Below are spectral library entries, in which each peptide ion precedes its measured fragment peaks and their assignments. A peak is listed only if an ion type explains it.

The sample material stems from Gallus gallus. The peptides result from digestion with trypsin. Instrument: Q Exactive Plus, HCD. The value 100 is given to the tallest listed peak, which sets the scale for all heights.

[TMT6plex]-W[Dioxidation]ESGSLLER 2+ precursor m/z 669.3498
112.087, 8 = imm(R-NH3)
158.092, 11 = y1-NH3+
175.119, 82 = y1+
230.170, 100 = whole tag
287.135, 3 = y2-NH3+
448.237, 12 = b1+
577.277, 5 = b2+
660.336, 12 = parent-H2O++
761.409, 5 = y7+
790.354, 4 = b5-H2O+
808.359, 10 = b5+
872.459, 3 = y8-H2O+
890.456, 16 = y8+
921.449, 10 = b6+
1034.530, 4 = b7+
1163.560, 7 = b8+
Probability: 0.90

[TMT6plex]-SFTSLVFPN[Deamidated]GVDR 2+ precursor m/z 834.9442
112.087, 5 = imm(R-NH3)
120.081, 42 = imm(F)
158.092, 5 = y1-NH3+
175.119, 56 = y1+
213.088, 5 = int. PN[Deamidated]
217.133, 14 = int. FP-CO
230.170, 83 = whole tag
245.129, 10 = int. FP
270.108, 4 = int. PN[Deamidated]G
273.119, 10 = y2-NH3+
289.209, 8 = a1+
317.202, 10 = b1+
428.227, 4 = y4-H2O+
436.275, 6 = a2+
446.234, 100 = y4+
484.204, 6 = int. PN[Deamidated]GVD
565.316, 13 = b3+
641.292, 6 = y6-NH3+
652.342, 19 = b4+
658.312, 11 = y6+
737.440, 13 = a5+
747.421, 5 = b5-H2O+
765.428, 30 = b5+
805.382, 11 = y7+
825.938, 9 = parent-H2O++
864.499, 39 = b6+
904.453, 7 = y8+
1011.562, 22 = b7+
1017.526, 6 = y9+
1104.564, 11 = y10+
1205.609, 13 = y11+
1223.644, 15 = b9+
1352.689, 6 = y12+
Probability: 0.99